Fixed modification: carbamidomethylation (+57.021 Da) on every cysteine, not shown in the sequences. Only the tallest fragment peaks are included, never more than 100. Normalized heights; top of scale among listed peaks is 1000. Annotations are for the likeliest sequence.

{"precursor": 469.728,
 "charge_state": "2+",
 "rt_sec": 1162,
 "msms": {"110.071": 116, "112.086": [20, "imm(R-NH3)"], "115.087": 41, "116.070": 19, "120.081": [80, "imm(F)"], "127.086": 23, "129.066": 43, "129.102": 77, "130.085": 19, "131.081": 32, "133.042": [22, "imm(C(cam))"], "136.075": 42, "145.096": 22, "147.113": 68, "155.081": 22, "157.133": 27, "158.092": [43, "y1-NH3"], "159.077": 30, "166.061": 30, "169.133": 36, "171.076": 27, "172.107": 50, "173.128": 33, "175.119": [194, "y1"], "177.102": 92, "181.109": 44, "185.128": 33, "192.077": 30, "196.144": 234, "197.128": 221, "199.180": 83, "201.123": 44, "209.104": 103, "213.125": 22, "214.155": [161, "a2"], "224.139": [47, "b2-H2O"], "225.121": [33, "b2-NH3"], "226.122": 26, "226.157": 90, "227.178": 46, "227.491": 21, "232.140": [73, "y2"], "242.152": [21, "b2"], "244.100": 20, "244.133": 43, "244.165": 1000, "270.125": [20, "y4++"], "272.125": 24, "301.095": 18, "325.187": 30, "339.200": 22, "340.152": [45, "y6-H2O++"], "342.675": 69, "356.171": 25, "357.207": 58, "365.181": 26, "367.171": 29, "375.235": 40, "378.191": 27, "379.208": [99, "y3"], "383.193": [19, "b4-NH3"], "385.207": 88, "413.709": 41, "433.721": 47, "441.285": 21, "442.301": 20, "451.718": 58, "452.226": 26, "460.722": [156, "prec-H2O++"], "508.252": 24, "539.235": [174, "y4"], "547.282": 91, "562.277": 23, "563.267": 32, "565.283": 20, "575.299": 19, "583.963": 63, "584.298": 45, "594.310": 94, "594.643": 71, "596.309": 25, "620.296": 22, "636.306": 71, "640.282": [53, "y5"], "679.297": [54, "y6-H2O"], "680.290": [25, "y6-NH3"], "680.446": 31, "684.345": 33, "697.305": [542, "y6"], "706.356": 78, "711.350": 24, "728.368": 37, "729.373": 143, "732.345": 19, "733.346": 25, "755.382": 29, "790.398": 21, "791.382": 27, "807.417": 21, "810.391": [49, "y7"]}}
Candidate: QIGTCFGR, 99%
Chemical formula: C39H63N13O12S
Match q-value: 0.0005
Neutral mass: 937.441 Da
Stretches of unproven order: none

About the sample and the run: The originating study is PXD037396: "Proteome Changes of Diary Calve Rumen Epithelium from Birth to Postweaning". Sample origin: Bos taurus. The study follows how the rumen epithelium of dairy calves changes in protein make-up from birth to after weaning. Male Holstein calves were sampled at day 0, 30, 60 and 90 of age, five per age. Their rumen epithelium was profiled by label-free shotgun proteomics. Conditions of this sample: strain: Holstein; material: rumen epithelium. Cleaved with trypsin. Mass spectrometer Q Exactive HF, fragmentation HCD.